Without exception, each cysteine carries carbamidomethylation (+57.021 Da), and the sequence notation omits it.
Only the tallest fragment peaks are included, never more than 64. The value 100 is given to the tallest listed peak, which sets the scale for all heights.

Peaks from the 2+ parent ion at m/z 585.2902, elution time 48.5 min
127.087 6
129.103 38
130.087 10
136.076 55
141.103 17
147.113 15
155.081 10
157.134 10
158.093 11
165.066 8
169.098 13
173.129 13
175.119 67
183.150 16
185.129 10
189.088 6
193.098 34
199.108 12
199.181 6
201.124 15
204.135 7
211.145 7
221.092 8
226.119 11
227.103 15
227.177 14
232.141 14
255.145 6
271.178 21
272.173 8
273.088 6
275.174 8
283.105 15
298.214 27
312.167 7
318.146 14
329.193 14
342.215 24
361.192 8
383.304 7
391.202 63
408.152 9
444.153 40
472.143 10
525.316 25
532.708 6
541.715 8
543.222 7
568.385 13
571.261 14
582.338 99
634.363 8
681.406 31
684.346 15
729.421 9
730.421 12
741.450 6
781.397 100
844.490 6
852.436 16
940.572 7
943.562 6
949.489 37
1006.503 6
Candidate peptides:
  YGPAPLAH(ox)DGR - 70%
  none of these - 30%
Fragment assignments: imm(Y) at 136.076 | y1-NH3 at 158.093 | y1 at 175.119 | a2 at 193.098 | b2 at 221.092 | int GPA at 226.119 | y2 at 232.141 | b3 at 318.146 | y7^2 at 391.202 | y5 at 571.261 | y6 at 684.346 | y7 at 781.397 | y8 at 852.436 | y9 at 949.489 | y10 at 1006.503

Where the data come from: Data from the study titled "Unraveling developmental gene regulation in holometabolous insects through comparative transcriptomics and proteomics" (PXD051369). The specimen is from Bombyx mori. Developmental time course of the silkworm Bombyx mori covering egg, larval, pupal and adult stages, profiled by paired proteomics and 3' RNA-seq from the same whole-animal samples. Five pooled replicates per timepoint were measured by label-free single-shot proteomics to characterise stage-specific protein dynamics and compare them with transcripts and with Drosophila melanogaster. The sample: material: whole animal; time: pupa, day 3 post-pupation; stage: pupa. Digest: trypsin. The peptide ions were fragmented by HCD; the mass spectrometer was Orbitrap Exploris 480.